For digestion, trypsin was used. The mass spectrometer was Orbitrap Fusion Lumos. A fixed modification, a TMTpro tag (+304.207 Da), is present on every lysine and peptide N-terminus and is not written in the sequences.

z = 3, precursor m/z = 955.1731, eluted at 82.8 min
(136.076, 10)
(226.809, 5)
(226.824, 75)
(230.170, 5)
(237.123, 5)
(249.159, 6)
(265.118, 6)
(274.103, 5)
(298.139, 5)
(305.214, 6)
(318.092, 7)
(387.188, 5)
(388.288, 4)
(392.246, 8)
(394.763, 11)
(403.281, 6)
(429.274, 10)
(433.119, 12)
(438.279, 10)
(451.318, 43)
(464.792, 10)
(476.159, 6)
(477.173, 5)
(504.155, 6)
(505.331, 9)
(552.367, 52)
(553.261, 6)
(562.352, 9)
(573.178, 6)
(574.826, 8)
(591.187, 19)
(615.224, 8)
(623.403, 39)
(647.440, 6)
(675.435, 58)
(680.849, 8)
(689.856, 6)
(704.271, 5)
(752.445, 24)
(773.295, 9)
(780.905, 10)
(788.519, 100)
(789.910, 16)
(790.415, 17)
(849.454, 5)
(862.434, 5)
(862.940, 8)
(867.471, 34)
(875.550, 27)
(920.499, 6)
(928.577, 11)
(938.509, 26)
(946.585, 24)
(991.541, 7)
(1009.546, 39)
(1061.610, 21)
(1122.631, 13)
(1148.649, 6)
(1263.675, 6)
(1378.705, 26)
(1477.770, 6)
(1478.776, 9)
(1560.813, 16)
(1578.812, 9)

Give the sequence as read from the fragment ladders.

Precursor m/z = 955.1731, charge = 3+, neutral mass = 2862.497 Da.

In the y series, reading runs from the C-terminus and begins at water plus a proton (19.018):
y1 451.318: +432.300 = K(+304.21)
y2 552.367: +101.049 = T
y3 623.403: +71.036 = A
y4 752.445: +129.042 = E
y5 867.471: +115.026 = D
y6 938.509: +71.038 = A
y7 1009.546: +71.037 = A
y8 1122.631: +113.085 = L/I
MH+ minus the last y ion: 1740.87 = a stretch of undetermined residues

b series (read from the N-terminus; start 1.007, a proton):
b1 392.246: +391.239 = S with the terminal +304.21
b2 505.331: +113.085 = L/I
b3 562.352: +57.021 = G
b4 675.435: +113.083 = L/I
b5 788.519: +113.084 = L/I
b6 875.550: +87.031 = S
b7 946.585: +71.035 = A
b8 1061.610: +115.025 = D
b9 1148.649: +87.039 = S
b10 1263.675: +115.026 = D
b11 1378.705: +115.030 = D
b12 1477.770: +99.065 = V
b13 1578.812: +101.042 = T

Joining the ladders at b 1578.812 and y 1122.631: 163.07 = Y

The peptide matched here is SLGLISADSDDVTYIAADEATK; its mass is calculated as 2862.500 Da. The ladders do not distinguish L from I.

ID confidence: 99%
Peaks accounted for:
- imm. Y, 136.076
- int(TY-CO), 237.123
- int(TY), 265.118
- int(SAD), 274.103
- cleaved tag, 305.214
- int(DSD), 318.092
- int(ISAD), 387.188
- b1+, 392.246
- int(DSDD), 433.119
- y1+, 451.318
- b2+, 505.331
- y2+, 552.367
- b3+, 562.352
- y3+, 623.403
- a4+, 647.440
- b4+, 675.435
- y4+, 752.445
- b5+, 788.519
- y5-H2O+, 849.454
- y5+, 867.471
- b6+, 875.550
- y6-H2O+, 920.499
- b7-H2O+, 928.577
- y6+, 938.509
- b7+, 946.585
- y7-H2O+, 991.541
- y7+, 1009.546
- b8+, 1061.610
- y8+, 1122.631
- b9+, 1148.649
- b10+, 1263.675
- b11+, 1378.705
- b12+, 1477.770
- b12+ M+1, 1478.776
- b13-H2O+, 1560.813
- b13+, 1578.812